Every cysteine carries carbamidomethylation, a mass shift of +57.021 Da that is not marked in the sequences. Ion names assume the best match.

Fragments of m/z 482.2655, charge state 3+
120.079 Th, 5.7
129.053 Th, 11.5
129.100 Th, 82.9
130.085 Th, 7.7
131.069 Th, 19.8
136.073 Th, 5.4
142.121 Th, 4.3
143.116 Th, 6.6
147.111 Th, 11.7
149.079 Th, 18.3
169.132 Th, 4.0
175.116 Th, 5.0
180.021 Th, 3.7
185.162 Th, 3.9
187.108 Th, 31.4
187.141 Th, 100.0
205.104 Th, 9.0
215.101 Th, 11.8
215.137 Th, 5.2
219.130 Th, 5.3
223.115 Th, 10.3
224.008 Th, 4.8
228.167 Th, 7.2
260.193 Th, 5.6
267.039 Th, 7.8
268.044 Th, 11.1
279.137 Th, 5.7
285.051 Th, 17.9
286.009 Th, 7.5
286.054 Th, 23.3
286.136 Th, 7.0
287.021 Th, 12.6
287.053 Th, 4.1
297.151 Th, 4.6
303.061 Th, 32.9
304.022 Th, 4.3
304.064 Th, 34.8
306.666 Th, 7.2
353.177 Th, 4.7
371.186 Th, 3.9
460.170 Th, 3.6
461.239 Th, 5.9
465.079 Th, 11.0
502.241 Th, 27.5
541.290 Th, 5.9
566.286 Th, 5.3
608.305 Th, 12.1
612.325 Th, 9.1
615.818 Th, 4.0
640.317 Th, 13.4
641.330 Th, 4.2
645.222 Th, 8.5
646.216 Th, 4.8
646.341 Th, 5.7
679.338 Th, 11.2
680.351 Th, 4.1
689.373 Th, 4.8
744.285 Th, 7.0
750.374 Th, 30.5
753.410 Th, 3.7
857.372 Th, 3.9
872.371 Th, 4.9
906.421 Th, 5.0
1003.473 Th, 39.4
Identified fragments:
mz,ion
147.111,y1 +K
260.193,y2 +L
689.373,y6
906.421,y8 +GC
1003.473,y9 +P
502.241,y9^2
566.286,y10^2 +K
615.818,y11^2 +V
215.137,b2 +TI
129.100,y1-18
130.085,y1-17
187.141,a2
645.222,int. PGCSQD
Call: TIVKPGCSQDVLK
Match probability: 0.99
Also possible: none in contention
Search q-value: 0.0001; Neutral mass: 1443.775 Da; Stretches of unproven order: T1-I2, G6-C7, S8-V11

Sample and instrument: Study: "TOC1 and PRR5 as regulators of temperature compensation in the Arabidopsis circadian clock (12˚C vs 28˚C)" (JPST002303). Biological source: Arabidopsis thaliana. The study asks how the Arabidopsis circadian clock keeps a period near 24 h across ambient temperatures, focusing on the clock proteins TOC1 and PRR5 and their temperature-dependent degradation by the E3 ligase LKP2. These proteomics runs compare plants at 12 °C and 28 °C. The enzyme used for digestion was trypsin. The mass spectrometer used was Orbitrap Exploris 480, with HCD as the fragmentation method.